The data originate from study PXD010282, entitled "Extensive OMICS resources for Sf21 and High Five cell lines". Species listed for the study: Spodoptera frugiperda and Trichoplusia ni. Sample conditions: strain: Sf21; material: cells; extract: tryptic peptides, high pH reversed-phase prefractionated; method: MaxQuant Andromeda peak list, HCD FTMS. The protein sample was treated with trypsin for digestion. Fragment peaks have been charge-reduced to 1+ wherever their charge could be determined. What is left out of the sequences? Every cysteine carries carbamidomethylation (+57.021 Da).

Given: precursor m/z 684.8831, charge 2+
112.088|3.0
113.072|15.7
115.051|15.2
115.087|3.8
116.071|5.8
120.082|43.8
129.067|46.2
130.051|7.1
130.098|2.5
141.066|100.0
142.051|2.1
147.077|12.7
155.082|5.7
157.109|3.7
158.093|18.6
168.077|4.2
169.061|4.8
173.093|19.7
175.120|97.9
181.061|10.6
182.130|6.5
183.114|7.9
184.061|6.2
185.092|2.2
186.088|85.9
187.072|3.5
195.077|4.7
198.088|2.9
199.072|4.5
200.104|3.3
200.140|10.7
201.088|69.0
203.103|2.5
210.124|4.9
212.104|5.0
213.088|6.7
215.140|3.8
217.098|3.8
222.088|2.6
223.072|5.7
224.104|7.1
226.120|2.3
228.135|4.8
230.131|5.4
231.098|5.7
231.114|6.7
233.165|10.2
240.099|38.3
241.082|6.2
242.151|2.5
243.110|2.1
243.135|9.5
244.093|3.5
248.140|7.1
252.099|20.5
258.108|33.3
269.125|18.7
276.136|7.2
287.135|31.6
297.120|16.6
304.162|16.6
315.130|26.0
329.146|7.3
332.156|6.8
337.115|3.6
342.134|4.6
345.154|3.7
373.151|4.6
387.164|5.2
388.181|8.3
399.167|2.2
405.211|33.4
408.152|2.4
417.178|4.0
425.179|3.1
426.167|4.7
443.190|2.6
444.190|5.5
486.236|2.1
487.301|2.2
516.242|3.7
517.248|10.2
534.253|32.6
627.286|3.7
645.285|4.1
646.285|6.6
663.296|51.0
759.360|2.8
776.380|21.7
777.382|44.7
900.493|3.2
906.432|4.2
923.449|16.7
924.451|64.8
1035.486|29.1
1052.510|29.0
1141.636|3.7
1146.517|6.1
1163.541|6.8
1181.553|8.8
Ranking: {"QVIQALNDQLAR": "45%"}
Precursor neutral mass: 1367.752 Da
Ions assigned: y1 175.120, y4 487.301, y8 900.493, y10 1141.636, b2 228.135, y1-H2O 157.109, y1-NH3 158.093, b2-H2O 210.124, a2 200.140, immonium R-NH3 112.088